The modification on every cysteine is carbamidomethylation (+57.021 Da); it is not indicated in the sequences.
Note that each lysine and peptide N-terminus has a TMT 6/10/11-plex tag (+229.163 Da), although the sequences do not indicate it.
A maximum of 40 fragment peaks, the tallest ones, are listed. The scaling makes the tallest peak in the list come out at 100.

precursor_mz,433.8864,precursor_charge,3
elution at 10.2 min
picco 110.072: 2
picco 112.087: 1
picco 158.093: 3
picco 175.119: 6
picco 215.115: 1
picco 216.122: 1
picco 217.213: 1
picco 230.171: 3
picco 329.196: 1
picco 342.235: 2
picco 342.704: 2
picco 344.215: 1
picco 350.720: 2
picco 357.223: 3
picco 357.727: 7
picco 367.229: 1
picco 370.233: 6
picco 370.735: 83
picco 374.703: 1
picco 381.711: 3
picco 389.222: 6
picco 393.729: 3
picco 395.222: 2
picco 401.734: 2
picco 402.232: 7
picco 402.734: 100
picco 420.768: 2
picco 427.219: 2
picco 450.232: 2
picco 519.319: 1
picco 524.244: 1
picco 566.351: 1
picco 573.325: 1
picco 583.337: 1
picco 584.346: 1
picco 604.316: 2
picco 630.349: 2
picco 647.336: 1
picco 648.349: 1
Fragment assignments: 175.119 [y1] | 450.232 [y4] | 604.316 [b4] | 158.093 [y1-NH3] | 112.087 [immonium R-NH3] | 230.171 [intact tag]
Best candidate: TASDM(ox)VSTSR
Probability: 0.90
PTMs: oxidation on M5
Precursor mass error: +2.7 ppm
Bonds covered: 3 of 9
Precursor neutral mass: 1298.637 Da
Order not fixed by the main ion series: T1-D4, M5-V6, S7-S9

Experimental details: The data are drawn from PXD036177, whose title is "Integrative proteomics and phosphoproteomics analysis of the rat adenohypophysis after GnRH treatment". The biological source of the sample is Rattus norvegicus. Enzyme used for proteolysis: trypsin. MS instrument: Q Exactive HF | fragmentation: HCD.